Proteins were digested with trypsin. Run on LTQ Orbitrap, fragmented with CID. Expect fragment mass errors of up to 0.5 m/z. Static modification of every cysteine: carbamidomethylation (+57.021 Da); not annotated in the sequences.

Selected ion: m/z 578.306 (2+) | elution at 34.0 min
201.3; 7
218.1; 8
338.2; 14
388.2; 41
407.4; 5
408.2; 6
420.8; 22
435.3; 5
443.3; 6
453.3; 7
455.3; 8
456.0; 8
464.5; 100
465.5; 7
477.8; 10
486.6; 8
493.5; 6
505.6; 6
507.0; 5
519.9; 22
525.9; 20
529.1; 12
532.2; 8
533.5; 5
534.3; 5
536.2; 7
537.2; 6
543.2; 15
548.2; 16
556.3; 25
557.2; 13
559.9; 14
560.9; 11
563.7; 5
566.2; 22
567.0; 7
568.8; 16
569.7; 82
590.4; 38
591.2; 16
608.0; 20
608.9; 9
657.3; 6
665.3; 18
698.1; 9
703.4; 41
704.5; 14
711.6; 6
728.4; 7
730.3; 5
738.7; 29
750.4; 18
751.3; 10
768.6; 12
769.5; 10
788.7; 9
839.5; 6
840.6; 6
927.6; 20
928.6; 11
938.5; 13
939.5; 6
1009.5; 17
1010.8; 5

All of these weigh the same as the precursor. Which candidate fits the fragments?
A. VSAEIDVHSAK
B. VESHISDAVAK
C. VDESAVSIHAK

Final answer: B, VESHISDAVAK. Tally of matched b and y ions: 6 for A, 16 for B and 5 for C.

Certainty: confident, 99%
Peak labels: 218.1: y2; 388.2: y4; 435.3: b4-H2O; 453.3: b4; 464.5: y9(2+); 529.1: y10(2+); 566.2: b5; 569.7: precursor-H2O(2+); 590.4: y6; 591.2: y6 iso1; 703.4: y7; 704.5: y7 iso1; 750.4: b7-H2O; 751.3: b7-H2O iso1; 839.5: b8; 927.6: y9; 928.6: y9 iso1; 938.5: b9; 939.5: b9 iso1; 1009.5: b10